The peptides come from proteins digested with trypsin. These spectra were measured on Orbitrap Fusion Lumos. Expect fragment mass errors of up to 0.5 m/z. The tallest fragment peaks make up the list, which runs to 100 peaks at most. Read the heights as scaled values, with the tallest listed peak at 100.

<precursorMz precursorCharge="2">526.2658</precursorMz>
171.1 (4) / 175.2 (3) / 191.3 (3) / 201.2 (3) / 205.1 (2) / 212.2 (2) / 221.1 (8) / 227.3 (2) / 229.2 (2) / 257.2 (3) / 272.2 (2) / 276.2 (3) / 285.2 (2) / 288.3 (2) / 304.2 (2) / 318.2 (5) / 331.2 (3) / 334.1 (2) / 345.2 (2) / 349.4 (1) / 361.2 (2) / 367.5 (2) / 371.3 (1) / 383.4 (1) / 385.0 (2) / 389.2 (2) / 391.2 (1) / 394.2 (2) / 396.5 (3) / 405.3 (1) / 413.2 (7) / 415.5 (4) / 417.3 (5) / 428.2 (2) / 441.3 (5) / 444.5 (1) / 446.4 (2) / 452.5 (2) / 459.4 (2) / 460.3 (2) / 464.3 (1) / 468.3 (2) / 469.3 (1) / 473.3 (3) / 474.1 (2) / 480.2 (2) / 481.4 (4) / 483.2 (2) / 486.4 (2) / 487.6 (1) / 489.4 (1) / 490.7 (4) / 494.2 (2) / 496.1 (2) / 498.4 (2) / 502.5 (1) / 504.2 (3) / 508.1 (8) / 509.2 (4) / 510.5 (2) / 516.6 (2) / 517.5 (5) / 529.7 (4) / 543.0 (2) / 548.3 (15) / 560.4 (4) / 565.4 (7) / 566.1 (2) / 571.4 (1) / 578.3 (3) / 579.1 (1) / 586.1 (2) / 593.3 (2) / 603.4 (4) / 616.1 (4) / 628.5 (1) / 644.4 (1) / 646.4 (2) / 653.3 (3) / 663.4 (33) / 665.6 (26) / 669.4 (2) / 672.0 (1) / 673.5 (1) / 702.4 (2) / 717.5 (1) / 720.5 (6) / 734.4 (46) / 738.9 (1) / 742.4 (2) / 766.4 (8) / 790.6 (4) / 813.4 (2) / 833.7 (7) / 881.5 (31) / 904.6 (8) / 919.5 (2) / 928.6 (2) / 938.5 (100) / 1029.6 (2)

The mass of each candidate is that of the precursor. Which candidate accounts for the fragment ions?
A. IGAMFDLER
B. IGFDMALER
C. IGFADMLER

Candidate C. The counts of b and y ions that match are 9 for A, 11 for B and 15 for C.

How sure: very strong
Interpreted peaks:
  175.2 y1
  304.2 y2
  417.3 y3
  548.3 y4
  663.4 y5
  734.4 y6
  881.5 y7
  441.3 y7 2+
  938.5 y8
  171.1 b2
  318.2 b3
  389.2 b4
  504.2 b5
  646.4 y5-NH3
  361.2 a4